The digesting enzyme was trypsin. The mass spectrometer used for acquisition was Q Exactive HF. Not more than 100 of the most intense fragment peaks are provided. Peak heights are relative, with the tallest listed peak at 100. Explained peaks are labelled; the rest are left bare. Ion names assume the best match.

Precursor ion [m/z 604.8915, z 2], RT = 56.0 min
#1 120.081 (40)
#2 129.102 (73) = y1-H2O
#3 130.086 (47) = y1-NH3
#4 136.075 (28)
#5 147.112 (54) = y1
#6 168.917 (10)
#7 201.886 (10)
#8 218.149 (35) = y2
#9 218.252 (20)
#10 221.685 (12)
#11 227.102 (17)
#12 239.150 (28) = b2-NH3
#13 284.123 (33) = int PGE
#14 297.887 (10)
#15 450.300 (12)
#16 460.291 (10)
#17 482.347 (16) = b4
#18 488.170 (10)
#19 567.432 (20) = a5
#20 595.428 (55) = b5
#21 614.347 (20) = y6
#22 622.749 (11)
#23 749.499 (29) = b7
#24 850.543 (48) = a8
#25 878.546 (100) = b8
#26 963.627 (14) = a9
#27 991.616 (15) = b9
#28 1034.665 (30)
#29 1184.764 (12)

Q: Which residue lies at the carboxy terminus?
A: Lysine (K)

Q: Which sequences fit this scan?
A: VRLILPGELAK
ID confidence: 99%